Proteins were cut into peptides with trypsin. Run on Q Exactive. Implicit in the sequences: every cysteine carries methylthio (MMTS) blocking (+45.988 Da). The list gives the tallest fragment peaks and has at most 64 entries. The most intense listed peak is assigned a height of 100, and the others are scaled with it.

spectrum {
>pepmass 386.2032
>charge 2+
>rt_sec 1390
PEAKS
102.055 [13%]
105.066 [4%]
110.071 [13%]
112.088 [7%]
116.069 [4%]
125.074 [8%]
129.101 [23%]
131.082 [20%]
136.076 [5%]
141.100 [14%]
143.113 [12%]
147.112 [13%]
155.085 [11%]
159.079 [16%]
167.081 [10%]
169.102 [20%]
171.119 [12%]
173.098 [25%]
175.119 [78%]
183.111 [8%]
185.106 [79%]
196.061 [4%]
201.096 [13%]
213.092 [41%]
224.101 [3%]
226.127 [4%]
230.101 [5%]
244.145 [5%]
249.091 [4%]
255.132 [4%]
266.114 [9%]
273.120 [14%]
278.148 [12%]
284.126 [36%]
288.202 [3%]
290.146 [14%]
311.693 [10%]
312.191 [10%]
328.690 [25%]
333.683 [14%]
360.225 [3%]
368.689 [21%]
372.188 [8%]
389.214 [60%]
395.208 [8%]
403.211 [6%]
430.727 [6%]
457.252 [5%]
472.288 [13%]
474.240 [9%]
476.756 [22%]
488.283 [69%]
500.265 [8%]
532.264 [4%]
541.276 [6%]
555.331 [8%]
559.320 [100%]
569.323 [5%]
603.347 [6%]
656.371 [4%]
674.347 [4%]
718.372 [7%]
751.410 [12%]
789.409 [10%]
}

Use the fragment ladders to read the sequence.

Precursor m/z = 386.2032, charge = 2+, neutral mass = 770.392 Da.

y series, C-terminal end first, starting from the mass of water plus a proton (19.018):
y1 175.119: +156.101 = R
y2 290.146: +115.027 = D
y3 389.214: +99.068 = V
y4 488.283: +99.069 = V
y5 559.320: +71.037 = A
y6 656.371: +97.051 = P
MH+ minus the last y ion: 115.03 = D

Answer: the peptide is DPAVVDR, with calculated mass 770.392 Da.

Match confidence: near certain
Peak labels:
* 112.088 = immonium R-17
* 175.119 = y1
* 266.114 = b3-18
* 273.120 = y2-17
* 284.126 = b3
* 290.146 = y2
* 328.690 = y6^2+
* 372.188 = y3-17
* 389.214 = y3
* 488.283 = y4
* 559.320 = y5
* 656.371 = y6